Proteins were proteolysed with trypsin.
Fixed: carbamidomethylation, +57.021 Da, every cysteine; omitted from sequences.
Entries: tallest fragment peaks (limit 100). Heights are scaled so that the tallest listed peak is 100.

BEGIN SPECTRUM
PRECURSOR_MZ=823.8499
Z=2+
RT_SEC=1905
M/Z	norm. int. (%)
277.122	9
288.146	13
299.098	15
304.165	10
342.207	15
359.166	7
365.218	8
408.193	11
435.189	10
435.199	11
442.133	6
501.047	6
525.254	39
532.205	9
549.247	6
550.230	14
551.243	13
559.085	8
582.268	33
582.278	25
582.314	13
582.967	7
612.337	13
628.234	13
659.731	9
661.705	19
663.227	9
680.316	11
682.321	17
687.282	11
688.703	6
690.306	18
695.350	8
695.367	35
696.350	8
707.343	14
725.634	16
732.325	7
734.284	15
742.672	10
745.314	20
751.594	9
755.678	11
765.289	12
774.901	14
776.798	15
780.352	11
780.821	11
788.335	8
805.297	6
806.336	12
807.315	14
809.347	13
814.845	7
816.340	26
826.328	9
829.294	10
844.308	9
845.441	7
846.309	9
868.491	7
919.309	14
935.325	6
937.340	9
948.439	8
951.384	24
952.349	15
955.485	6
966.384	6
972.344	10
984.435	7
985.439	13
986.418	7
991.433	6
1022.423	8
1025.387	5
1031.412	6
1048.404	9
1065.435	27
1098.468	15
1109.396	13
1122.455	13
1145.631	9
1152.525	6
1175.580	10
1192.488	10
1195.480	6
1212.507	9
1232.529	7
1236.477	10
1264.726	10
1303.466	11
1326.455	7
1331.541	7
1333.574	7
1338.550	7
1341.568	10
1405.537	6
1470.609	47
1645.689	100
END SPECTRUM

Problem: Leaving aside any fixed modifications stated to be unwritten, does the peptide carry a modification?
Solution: The answer is no.

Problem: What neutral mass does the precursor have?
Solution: 1645.685 Da, i.e. (m/z − 1.00728) × 2.

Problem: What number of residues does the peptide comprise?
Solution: It contains 14 residues.

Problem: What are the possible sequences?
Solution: ASFENNCEIGCFAK
Confidence in the match: confident, 99%
Competing matches: none

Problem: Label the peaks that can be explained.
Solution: 365.218 -> y3; 435.189 -> b4; 525.254 -> y4; 532.205 -> b5-NH3; 582.268 -> y5; 695.350 -> y6; 788.335 -> y13 2+; 805.297 -> b7-H2O; 814.845 -> prec-H2O 2+; 935.325 -> b8-NH3; 952.349 -> b8; 984.435 -> y8; 1048.404 -> b9-NH3; 1065.435 -> b9; 1098.468 -> y9; 1122.455 -> b10; 1195.480 -> y10-NH3; 1212.507 -> y10; 1341.568 -> y11; 1470.609 -> y12-H2O

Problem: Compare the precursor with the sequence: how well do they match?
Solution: By calculation the m/z is 823.8505, which means an error of -0.7 ppm.

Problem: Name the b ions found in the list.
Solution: b4, b8, b9 and b10.

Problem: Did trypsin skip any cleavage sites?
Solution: None present.

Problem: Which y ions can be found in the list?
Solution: y3, y4, y5, y6, y8, y9, y10, y11 and y13.